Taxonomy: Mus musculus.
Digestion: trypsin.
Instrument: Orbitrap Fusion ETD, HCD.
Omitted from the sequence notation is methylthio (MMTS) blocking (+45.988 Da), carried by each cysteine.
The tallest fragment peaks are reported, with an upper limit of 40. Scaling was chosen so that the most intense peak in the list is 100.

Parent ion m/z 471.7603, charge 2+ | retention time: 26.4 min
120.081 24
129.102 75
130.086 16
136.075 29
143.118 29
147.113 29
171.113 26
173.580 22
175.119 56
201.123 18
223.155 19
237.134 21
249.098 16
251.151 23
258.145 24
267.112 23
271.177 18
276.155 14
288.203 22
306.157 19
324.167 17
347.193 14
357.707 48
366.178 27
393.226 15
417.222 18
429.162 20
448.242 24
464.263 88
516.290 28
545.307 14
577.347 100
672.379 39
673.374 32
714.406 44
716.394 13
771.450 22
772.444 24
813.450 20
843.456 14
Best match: VEHLAFAR
Match confidence: 0.99
Modifications: none | Chemical formula: C43H67N13O11 | Explained intensity: 38% | Cleavages seen: 6 of 7 | Protein's organism: Mus musculus | Order not fixed by the main ion series: F6-A7
Fragment matches: 577.347 y5; 464.263 y4; 175.119 y1; 357.707 y6^2+; 714.406 y6; 366.178 b3; 120.081 imm(F); 201.123 a2; 393.226 y3; 843.456 y7